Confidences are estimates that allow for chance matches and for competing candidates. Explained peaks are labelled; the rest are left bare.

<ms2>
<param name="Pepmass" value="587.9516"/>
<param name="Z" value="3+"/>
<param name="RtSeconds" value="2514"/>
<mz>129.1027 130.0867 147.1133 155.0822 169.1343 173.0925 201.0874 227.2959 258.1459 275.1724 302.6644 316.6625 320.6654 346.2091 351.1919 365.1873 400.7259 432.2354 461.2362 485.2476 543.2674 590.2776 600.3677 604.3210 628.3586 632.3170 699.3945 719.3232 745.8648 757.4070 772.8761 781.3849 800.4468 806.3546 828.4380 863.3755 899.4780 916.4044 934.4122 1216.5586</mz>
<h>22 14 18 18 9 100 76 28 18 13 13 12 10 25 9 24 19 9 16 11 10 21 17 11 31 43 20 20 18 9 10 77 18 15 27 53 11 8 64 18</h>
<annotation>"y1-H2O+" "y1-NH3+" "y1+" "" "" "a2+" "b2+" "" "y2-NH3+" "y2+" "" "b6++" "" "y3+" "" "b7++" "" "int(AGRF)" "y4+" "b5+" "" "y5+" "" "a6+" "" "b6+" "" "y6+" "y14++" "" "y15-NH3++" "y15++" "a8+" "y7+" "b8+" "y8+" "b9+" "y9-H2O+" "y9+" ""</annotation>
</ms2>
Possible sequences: {"AEAGRFPVAGSEEDAQK": 0.99}
Formula: C74H116N22O28
Bonds covered: 14 of 16
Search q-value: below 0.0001
Order not fixed by the main ion series: A1-E2, G4-R5

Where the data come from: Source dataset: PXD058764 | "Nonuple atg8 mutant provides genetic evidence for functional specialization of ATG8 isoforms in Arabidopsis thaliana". The biological material was derived from Arabidopsis thaliana. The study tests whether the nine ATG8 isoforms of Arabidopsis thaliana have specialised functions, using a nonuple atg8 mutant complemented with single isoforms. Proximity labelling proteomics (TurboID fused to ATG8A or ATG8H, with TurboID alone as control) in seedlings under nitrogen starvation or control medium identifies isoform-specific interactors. Conditions of this sample: strain: Col-0; material: seedlings, 7-day-old; extract: streptavidin pull-down of biotinylated proteins, on-bead trypsin digest. Proteins were cut into peptides with trypsin. Precursors were fragmented using HCD; instrument: Orbitrap Exploris 480.